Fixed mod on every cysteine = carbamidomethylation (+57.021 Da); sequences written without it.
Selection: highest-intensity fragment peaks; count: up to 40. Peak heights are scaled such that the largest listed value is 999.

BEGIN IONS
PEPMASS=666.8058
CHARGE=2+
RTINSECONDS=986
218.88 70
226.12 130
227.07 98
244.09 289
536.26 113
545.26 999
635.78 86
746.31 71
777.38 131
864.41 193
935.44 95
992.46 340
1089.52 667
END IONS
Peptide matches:
1) DQPGASSESAQQK: highly likely
Chemical formula: C52H85N17O24
Calculated mass: 1331.5953 Da
Precursor error: +1.3 ppm
Backbone bonds with an ion: 5 of 12
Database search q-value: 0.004
Protein: Uncharacterized protein (RvY_00942-1, A0A1D1UEJ7)
Taxon: Ramazzottius varieornatus
Measured neutral mass: 1331.597 Da
What each peak is: 545.26 [y11++], 1089.52 [y11], 992.46 [y10], 244.09 [b2], 864.41 [y8], 777.38 [y7], 226.12 [internal QP], 536.26 [y11-H2O++], 227.07 [b2-NH3], 935.44 [y9]

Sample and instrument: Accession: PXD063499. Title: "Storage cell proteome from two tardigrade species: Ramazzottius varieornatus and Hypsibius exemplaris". The study covers Ramazzottius varieornatus and Hypsibius exemplaris. Sample details: material: storage cells; treatment: starved 48 h. enzyme=trypsin. The instrument in this experiment was Orbitrap Exploris 480; ions were fragmented by HCD.